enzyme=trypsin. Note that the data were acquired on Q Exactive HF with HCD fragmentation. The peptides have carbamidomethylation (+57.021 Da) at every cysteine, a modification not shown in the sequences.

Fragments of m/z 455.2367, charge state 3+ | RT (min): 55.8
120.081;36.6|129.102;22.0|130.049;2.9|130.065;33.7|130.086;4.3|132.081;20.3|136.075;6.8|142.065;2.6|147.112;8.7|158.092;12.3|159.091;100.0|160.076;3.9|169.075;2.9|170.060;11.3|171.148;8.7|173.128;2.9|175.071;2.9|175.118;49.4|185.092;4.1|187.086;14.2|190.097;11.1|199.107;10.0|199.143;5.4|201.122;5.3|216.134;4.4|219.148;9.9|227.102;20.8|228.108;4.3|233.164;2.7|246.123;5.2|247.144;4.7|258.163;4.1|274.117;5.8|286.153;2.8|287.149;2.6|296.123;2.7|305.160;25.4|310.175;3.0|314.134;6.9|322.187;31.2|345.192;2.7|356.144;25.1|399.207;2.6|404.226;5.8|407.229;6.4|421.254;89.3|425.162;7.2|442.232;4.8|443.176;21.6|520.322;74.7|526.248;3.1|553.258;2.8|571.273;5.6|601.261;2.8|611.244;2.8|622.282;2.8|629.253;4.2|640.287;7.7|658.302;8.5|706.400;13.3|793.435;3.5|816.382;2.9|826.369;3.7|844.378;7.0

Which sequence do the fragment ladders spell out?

Charge 3+ and m/z 455.2367 put the neutral mass of the precursor at 1362.688 Da.

Series: y; read from: C-terminus; start: water plus a proton (19.018):
y1 175.118: +156.100 = R
y2 322.187: +147.069 = F
y3 421.254: +99.067 = V
y4 520.322: +99.068 = V
y5 706.400: +186.078 = W
y6 793.435: +87.035 = S
From the end of the y ladder to the whole peptide (MH+): 570.26 = a gap, left open

Reading the b ions from the N-terminus, with a proton (1.007) as the start:
b2 216.134: +215.127 = tentatively K + S, order unknown
b4 442.232: +226.098 = tentatively E + P, order unknown
b5 571.273: +129.041 = E
b6 658.302: +87.029 = S
b7 844.378: +186.076 = W

Reading, N- to C-terminus: <gap 215.127><gap 226.098>ESWVVFR (unresolved stretches are given as masses).

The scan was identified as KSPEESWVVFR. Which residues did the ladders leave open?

215.127 = KS (calculated 215.127)
226.098 = PE (calculated 226.095)
Its calculated mass is 1362.693 Da, and the precursor gives 1362.688.

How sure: confident, 99%
Peaks accounted for: 120.081 imm. F; 158.092 y1-NH3; 159.091 imm. W; 171.148 internal VV-CO; 175.118 y1; 185.092 internal SP; 199.107 b2-NH3; 199.143 internal VV; 216.134 b2; 219.148 internal VF-CO; 227.102 internal PE; 228.108 internal PE iso1; 246.123 internal SW-CO; 247.144 internal VF; 274.117 internal SW; 286.153 internal WV; 296.123 internal SPE-H2O; 305.160 y2-NH3; 314.134 internal SPE; 322.187 y2; 345.192 y5-NH3²⁺; 356.144 internal PEE; 404.226 y3-NH3; 421.254 y3; 442.232 b4; 443.176 internal SPEE; 520.322 y4; 553.258 b5-H2O; 571.273 b5; 629.253 internal PEESW; 640.287 b6-H2O; 658.302 b6; 706.400 y5; 793.435 y6; 816.382 a7; 826.369 b7-H2O; 844.378 b7